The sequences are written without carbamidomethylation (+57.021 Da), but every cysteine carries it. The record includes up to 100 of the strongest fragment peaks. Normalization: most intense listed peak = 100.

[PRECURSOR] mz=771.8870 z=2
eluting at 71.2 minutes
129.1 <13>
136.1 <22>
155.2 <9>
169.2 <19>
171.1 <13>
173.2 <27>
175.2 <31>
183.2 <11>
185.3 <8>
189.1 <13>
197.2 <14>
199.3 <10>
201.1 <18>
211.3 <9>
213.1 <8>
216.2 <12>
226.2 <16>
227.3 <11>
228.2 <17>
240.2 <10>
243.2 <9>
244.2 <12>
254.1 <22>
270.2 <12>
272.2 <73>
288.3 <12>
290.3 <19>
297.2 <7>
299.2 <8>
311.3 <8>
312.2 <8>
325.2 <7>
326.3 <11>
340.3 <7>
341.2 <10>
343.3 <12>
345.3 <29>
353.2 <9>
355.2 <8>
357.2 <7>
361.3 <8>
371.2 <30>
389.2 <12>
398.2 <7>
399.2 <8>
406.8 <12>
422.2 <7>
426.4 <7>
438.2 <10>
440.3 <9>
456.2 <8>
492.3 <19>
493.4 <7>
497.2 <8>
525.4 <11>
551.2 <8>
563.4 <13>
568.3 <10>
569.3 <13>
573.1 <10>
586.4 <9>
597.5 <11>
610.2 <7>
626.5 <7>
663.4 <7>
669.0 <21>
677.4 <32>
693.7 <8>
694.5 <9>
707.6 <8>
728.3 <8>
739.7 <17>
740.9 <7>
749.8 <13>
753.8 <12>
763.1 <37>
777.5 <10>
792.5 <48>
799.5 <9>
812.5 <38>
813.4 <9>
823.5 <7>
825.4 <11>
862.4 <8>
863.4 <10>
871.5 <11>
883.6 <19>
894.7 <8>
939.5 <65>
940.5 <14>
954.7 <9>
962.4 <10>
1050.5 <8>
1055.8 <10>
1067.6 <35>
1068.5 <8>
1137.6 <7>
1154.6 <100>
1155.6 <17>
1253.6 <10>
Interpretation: TSTVSQFDNAFGIR
Reliability: 90%
Other contenders: none close
Mods: none
Molecular formula: C67H103N19O23
Precursor mass error: +7.8 ppm
Explained intensity: 46%
Taxon: Salmonella phage
Observed mass: 1541.759 Da
Termini: one end was not made by the enzyme
Residues whose order the peaks leave open: T1-S2
Identified fragments: b2-H2O = 171.1 | y1 = 175.2 | b2 = 189.1 | y2-H2O = 270.2 | b3-H2O = 272.2 | y2 = 288.3 | b3 = 290.3 | y3 = 345.3 | a4 = 361.3 | b4-H2O = 371.2 | b4 = 389.2 | y4 = 492.3 | y4 isotope = 493.4 | y5 = 563.4 | b6-H2O = 586.4 | y6 = 677.4 | prec-H2O++ = 763.1 | y7 = 792.5 | y8 = 939.5 | y8 isotope = 940.5 | b9-H2O = 962.4 | y9-NH3 = 1050.5 | y9 = 1067.6 | y9 isotope = 1068.5 | y10-NH3 = 1137.6 | y10 = 1154.6 | y10 isotope = 1155.6 | y11 = 1253.6

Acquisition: Biological source: Salmonella phage SPN3US. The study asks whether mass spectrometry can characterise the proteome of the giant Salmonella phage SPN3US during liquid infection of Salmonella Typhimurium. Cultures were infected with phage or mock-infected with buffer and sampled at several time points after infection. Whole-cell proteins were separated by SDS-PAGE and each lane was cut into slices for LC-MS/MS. Sample details: material: cells; medium: M9CA medium with glucose. The proteins underwent trypsin digestion. MS/MS acquired on Orbitrap Fusion Lumos. The fragment scans are low resolution (about ±0.5 m/z).